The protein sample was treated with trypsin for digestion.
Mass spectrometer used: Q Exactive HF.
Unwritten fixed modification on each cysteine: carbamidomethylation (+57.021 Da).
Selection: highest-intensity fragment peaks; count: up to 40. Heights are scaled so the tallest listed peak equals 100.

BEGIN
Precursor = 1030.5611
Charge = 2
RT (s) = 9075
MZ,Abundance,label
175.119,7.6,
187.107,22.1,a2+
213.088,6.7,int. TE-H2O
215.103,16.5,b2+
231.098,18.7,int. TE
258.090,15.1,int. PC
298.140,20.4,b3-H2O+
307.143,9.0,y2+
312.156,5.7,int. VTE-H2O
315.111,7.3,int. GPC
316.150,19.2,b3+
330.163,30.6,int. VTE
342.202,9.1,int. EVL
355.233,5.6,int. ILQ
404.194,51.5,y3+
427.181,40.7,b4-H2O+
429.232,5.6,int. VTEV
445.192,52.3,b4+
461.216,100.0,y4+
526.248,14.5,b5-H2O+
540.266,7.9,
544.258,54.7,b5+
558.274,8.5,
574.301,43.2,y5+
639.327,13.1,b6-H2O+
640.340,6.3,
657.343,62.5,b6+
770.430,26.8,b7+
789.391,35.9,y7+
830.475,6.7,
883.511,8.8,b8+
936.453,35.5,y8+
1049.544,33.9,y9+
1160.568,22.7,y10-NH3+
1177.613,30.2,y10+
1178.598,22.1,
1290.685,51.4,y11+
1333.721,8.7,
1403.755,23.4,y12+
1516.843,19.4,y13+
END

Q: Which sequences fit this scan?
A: DVTEVLILQLFSQIGPCK
Assignment confidence: secure

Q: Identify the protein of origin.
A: Nucleolysin TIAR (TIAL1, Q01085), residues 19 to 36.

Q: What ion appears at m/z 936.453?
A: m/z 936.453 is y8+: the last 8 residues (FSQIGPCK), charge 1+.

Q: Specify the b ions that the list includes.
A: b2, b3, b4, b5, b6, b7 and b8.